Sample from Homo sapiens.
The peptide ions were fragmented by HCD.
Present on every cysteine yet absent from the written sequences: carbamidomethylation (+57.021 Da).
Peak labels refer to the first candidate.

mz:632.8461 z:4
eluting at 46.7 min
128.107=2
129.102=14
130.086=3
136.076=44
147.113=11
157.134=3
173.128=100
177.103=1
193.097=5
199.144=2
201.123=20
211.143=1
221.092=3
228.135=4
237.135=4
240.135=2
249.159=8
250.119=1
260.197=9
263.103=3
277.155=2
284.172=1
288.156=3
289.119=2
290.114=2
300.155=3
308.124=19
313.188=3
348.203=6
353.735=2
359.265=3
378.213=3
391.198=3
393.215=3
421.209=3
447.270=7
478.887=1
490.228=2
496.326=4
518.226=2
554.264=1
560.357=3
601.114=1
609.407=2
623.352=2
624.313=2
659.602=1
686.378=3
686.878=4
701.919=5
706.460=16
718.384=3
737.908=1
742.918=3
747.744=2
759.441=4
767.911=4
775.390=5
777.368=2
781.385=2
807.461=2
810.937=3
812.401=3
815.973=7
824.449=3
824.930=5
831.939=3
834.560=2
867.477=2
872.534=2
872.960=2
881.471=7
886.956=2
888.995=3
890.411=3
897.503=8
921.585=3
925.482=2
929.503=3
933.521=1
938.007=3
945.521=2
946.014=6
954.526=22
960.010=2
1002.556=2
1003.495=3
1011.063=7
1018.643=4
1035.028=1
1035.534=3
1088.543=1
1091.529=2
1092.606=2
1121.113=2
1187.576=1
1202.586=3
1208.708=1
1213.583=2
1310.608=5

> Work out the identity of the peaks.
147.113 y1 +K | 260.197 y2 +I | 359.265 y3 +V | 496.326 y4 +H | 609.407 y5 +L | 706.460 y6 +P | 353.735 y6^2 | 834.560 y7 +K | 921.585 y8 +S | 1018.643 y9 +P | 701.919 y12^2 +RNN | 759.441 y13^2 +D | 815.973 y14^2 +L | 897.503 y15^2 +Y | 954.526 y16^2 +N | 1011.063 y17^2 +I | 1092.606 y18^2 +Y | 1121.113 y19^2 +G | 747.744 y19^3 | 201.123 b2 +SL | 288.156 b3 +S | 129.102 y1-18 | 130.086 y1-17 | 807.461 y14-17^2 | 888.995 y15-17^2 | 945.521 y16-18^2 | 946.014 y16-17^2 | 1002.556 y17-17^2 | 490.228 b5-18 | 173.128 a2 | 193.097 internal-GY-28 | 211.143 internal-PL | 221.092 internal-GY | 228.135 internal-IN | 237.135 internal-HV | 249.159 internal-YI-28 | 277.155 internal-YI | 290.114 internal-SGY-18 | 308.124 internal-SGY | 313.188 internal-PSK | 348.203 internal-PLH | 391.198 internal-YIN | 421.209 internal-LSGY | 447.270 internal-PLHV | 554.264 internal-YINY | 560.357 internal-PLHVI | 136.076 immonium Y

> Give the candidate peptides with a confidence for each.
* SLSGYINYLDRNNPSKPLHVIK [99%]

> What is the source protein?
WD repeat-containing protein 1 (WDR1, O75083), residues 296 to 317.

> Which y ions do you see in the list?
y1, y2, y3, y4, y5, y6, y7, y8, y9, y12, y13, y14, y15, y16, y17, y18 and y19.

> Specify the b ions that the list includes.
b2 and b3.

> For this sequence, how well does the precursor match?
Theoretical m/z 632.8460; mass error +0.2 ppm.